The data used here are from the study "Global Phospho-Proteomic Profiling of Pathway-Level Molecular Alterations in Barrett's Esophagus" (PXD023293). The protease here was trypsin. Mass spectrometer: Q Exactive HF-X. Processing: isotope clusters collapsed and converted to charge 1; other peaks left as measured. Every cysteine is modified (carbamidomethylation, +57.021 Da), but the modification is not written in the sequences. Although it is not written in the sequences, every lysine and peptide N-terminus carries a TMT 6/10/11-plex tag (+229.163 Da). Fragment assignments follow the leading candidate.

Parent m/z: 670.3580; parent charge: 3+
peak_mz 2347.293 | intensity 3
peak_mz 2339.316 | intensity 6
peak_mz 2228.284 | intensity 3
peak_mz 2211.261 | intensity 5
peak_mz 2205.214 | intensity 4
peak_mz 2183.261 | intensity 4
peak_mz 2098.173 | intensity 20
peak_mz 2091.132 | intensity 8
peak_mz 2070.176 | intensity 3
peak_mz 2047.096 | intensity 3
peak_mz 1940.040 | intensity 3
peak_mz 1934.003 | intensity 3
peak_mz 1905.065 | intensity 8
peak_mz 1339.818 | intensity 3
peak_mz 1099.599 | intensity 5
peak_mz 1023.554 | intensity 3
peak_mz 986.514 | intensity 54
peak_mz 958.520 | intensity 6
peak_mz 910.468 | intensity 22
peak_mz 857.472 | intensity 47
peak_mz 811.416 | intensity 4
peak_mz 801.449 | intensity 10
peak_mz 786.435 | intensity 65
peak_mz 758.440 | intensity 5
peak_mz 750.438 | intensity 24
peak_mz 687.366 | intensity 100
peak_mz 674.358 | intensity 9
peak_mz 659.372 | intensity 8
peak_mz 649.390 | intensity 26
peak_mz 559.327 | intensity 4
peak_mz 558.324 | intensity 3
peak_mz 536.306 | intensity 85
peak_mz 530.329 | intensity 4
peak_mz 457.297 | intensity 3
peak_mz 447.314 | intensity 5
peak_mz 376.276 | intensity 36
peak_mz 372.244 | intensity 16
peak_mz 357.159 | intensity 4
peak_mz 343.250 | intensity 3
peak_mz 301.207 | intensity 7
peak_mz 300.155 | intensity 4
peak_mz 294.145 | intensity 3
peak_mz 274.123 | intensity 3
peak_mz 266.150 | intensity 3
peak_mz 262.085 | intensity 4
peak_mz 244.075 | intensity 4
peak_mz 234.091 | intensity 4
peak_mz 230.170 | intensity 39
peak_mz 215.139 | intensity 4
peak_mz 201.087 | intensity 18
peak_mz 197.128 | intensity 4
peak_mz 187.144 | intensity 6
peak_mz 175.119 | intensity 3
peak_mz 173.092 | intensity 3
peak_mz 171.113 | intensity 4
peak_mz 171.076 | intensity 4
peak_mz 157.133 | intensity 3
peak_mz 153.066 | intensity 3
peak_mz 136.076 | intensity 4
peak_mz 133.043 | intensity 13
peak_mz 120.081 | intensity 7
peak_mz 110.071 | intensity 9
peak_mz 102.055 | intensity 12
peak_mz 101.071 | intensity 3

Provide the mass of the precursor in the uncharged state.
Neutral mass: 2008.052 Da; formula: (m/z − 1.00728) × 3.

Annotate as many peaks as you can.
376.276 is y(1); 536.306 is y(2); 649.390 is y(3); 750.438 is y(4); 910.468 is y(5); 1023.554 is y(6); 301.207 is b(1); 372.244 is b(2); 558.324 is b(3); 687.366 is b(4); 786.435 is b(5); 857.472 is b(6); 986.514 is b(7); 1099.599 is b(8); 530.329 is a(3); 659.372 is a(4); 758.440 is a(5); 958.520 is a(7); 171.113 is internal VA; 173.092 is internal AE-CO; 187.144 is internal TL-CO; 197.128 is internal TL-H2O; 201.087 is internal AE; 215.139 is internal TL; 234.091 is internal CT-CO; 244.075 is internal CT-H2O; 262.085 is internal CT; 274.123 is internal IC; 300.155 is internal EVA; 102.055 is imm E; 133.043 is imm C(cam); 230.170 is whole tag

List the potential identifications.
AAWEVAEICTLCK
Conf.: secure, 99%

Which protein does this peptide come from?
Aldo-keto reductase family 7 member A3 (AKR7A3, O95154), residues 146 to 158 (shared; other genes: 1).